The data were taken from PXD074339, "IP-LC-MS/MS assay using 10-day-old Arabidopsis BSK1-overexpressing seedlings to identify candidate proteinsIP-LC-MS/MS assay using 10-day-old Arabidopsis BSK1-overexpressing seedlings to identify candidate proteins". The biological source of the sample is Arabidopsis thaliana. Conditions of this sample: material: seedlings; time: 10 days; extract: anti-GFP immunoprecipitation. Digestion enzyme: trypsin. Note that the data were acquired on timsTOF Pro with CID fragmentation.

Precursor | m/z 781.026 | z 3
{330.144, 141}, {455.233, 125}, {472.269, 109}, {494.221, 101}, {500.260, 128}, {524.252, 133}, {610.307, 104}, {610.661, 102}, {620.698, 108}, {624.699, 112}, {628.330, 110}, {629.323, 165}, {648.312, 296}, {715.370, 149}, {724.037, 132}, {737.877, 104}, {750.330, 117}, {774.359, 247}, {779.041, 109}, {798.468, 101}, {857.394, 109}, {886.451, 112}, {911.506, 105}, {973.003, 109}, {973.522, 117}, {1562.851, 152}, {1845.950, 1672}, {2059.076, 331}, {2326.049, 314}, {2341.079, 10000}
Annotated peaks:
886.451	y8
857.394	y14^2
Proposed sequence: RGGIEDSKC[Carbamidomethyl]YEC[Carbamidomethyl]GELGHFAR (confidence 60%); else another sequence or form (confidence 40%)
Neutral mass: 2340.056 Da